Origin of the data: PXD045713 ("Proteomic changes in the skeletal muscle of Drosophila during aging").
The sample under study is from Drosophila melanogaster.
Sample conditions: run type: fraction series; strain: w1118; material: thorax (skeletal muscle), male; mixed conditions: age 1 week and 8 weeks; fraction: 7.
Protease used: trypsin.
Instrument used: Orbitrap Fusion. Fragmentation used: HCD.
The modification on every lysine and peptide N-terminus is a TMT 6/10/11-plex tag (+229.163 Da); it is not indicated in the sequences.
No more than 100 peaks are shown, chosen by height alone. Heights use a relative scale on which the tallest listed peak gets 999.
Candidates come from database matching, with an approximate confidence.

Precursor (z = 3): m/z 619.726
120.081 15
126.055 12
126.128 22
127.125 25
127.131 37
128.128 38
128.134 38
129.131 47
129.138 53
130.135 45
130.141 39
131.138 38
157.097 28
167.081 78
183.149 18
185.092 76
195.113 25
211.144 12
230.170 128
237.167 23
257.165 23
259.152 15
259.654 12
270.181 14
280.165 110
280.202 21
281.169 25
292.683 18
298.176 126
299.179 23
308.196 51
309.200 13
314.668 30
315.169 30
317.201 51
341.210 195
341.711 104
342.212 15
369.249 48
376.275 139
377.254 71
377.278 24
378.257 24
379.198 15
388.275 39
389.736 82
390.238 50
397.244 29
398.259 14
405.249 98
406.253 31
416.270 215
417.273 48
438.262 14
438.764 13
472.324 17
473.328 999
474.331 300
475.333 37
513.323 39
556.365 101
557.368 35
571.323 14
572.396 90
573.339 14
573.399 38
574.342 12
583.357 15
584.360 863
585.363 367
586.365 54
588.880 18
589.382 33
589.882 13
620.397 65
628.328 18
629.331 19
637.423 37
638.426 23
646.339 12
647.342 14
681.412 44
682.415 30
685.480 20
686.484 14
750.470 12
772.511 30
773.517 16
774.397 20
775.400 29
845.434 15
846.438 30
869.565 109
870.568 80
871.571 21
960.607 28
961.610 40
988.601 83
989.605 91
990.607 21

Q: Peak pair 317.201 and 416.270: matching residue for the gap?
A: Spacing 99.069 -> valine (V), residue mass 99.068.

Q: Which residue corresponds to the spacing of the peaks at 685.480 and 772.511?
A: The spacing of 87.031 matches serine (S), whose residue mass is 87.032.

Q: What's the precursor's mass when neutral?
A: The value is 1856.156 Da, the product of (m/z − 1.00728) and 3.

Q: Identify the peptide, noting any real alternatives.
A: SVPAPPPLPSLVPK, very strong

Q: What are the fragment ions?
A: 126.128 is reporter, 127.125 is reporter, 127.131 is reporter, 128.128 is reporter, 128.134 is reporter, 129.131 is reporter, 129.138 is reporter, 130.135 is reporter, 130.141 is reporter, 131.138 is reporter, 157.097 is int. PS-CO, 167.081 is int. PS-H2O, 183.149 is int. PL-CO, 185.092 is int. PS, 195.113 is int. PP, 211.144 is int. PL, 230.170 is whole tag, 237.167 is y2 2+, 280.165 is int. LPS-H2O, 281.169 is int. LPS-H2O isotope, 298.176 is int. LPS, 299.179 is int. LPS isotope, 308.196 is int. PPL, 309.200 is int. PPL isotope, 317.201 is b1, 376.275 is y1, 377.278 is y1 isotope, 388.275 is a2, 397.244 is int. PSLV, 398.259 is b2-H2O, 405.249 is int. PPPL, 406.253 is int. PPPL isotope, 416.270 is b2, 417.273 is b2 isotope, 473.328 is y2, 474.331 is y2 isotope, 475.333 is y2 2nd isotope, 513.323 is b3, 556.365 is a4, 557.368 is a4 isotope, 572.396 is y3, 573.339 is int. PAPPPL, 573.399 is y3 isotope, 584.360 is b4, 585.363 is b4 isotope, 586.365 is b4 2nd isotope, 588.880 is y9 2+, 681.412 is b5, 682.415 is b5 isotope, 685.480 is y4, 686.484 is y4 isotope, 772.511 is y5, 773.517 is y5 isotope, 869.565 is y6, 870.568 is y6 isotope, 871.571 is y6 2nd isotope, 960.607 is a8, 988.601 is b8, 989.605 is b8 isotope, 990.607 is b8 2nd isotope

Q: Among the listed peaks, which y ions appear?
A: y1, y2, y3, y4, y5, y6 and y9.